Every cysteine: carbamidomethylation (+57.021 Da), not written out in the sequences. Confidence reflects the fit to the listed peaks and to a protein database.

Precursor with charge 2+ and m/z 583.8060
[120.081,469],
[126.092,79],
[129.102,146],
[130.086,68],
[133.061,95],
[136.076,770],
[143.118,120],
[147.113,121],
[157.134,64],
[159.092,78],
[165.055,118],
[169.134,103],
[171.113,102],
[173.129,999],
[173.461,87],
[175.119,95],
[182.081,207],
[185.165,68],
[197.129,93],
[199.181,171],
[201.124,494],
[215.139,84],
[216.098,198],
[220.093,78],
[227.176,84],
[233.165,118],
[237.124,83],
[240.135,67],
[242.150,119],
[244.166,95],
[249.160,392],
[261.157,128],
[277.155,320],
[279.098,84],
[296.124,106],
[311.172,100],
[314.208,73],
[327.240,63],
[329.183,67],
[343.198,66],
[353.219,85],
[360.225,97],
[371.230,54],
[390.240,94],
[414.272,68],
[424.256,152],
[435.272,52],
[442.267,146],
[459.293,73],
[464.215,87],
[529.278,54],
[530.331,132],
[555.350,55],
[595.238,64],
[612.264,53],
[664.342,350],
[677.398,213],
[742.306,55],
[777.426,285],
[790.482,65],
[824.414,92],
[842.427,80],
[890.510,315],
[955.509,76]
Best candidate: SIIGAITNTNY 0.99
Modified residues: none
Formula: C51H83N13O18
Theoretical neutral mass: 1165.5979 Da
Bond coverage: 7 of 10
Observed mass: 1165.597 Da
Termini: one end was not made by the enzyme
Order not fixed by the main ion series: S1-I2, T7-T9
Fragment matches: 173.129 -> a2, 136.076 -> immonium Y, 201.124 -> b2, 182.081 -> y1, 424.256 -> b5-H2O, 442.267 -> b5, 242.150 -> IGA internal, 296.124 -> y2, 311.172 -> ITN-H2O internal, 353.219 -> b4-H2O, 279.098 -> y2-NH3, 314.208 -> b3, 414.272 -> a5, 329.183 -> ITN internal, 343.198 -> GAIT internal, 595.238 -> y5-NH3, 555.350 -> b6, 371.230 -> b4, 612.264 -> y5

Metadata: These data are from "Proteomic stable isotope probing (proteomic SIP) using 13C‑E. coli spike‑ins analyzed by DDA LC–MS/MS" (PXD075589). Recorded for this sample: organism: mouse gut microbiome with Escherichia coli spike-in; material: feces peptides spiked with E. coli peptides; treatment: 13C-labeled E. coli peptide spike-in; dose: 2 atom% 13C. Peptides were produced with trypsin as the protease. The fragmentation method was HCD, and the measurements were made on Orbitrap Fusion.